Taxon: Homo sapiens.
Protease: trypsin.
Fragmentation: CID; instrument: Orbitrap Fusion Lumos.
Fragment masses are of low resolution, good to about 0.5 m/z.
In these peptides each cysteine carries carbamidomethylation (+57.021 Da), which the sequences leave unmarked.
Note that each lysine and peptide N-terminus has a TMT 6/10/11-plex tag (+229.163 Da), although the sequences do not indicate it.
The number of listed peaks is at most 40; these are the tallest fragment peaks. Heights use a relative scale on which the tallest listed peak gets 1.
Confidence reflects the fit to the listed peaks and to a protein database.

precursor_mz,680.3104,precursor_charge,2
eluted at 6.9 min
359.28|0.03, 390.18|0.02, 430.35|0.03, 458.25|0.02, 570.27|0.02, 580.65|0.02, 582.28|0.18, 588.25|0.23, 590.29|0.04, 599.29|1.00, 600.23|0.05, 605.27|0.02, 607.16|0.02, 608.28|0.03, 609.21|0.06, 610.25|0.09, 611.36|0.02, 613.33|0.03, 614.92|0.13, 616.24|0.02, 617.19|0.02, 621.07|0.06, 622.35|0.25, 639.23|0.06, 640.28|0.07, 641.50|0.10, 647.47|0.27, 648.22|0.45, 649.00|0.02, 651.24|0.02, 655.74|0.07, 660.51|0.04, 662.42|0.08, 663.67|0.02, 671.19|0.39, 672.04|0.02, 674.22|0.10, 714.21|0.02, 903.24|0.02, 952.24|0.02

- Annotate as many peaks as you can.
  588.25 (y6) | 359.28 (b1 +E) | 458.25 (b2 +V) | 570.27 (y6-H2O) | 674.22 (b4-H3PO4) | 430.35 (a2) | 671.19 (p-H2O 2+)

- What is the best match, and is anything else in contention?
  EVM[+15.9949]S[+79.9663]PTGSAR
Estimated confidence: secure

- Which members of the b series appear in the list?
  b1 and b2.

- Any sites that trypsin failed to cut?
  It has none.

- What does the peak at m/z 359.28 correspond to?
  At m/z 359.28 the ion is b1, which denotes the first residue (E), charge 1+.